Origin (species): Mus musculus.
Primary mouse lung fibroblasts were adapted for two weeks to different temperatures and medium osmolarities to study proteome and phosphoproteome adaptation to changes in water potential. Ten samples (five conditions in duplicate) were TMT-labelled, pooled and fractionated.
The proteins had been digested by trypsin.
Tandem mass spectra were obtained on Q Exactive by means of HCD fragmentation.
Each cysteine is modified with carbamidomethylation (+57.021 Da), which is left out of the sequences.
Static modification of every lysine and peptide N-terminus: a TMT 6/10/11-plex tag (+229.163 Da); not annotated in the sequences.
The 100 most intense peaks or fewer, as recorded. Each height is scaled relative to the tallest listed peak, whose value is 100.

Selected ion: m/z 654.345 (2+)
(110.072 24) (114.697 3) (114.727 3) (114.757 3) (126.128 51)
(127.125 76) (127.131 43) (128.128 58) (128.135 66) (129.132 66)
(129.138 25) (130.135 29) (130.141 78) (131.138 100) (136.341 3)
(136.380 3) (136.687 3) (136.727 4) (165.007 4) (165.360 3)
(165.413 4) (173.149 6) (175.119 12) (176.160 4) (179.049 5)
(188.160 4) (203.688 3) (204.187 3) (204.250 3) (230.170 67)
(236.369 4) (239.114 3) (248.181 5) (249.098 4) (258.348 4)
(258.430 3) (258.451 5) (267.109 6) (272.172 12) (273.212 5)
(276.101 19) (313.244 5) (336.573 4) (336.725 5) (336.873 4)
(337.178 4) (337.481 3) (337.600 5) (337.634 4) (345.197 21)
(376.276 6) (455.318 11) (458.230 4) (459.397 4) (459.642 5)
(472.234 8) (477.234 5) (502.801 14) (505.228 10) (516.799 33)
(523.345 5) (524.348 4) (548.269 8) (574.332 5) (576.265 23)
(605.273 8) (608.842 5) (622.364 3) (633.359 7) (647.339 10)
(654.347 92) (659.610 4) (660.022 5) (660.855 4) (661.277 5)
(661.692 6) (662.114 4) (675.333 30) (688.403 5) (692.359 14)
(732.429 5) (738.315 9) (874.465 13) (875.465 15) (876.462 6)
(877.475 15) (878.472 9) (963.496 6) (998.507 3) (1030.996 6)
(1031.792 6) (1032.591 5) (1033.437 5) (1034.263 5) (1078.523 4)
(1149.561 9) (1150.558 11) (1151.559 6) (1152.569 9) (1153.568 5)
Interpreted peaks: 179.049 y1, 276.101 y2, 633.359 y3, 732.429 y4, 963.496 y6, 345.197 b1, 505.228 b2, 576.265 b3, 675.333 b4, 1032.591 b5, 516.799 b5^2, 477.234 a2, 548.269 a3, 647.339 a4, 654.347 precursor^2, 688.403 internal CAVK, 230.170 whole tag, 126.128 tag reporter, 127.125 tag reporter, 127.131 tag reporter, 128.128 tag reporter, 128.135 tag reporter, 129.132 tag reporter, 129.138 tag reporter, 130.135 tag reporter, 130.141 tag reporter, 131.138 tag reporter
Top candidate: DCAVKPC - 0.98
Elemental formula: C49[13C]8H96N12[15N]2O16S2
Monoisotopic mass: 1306.6779 Da
Protein: ERO1-like protein alpha (Ero1a, Q8R180)
Specificity: one end was not made by the enzyme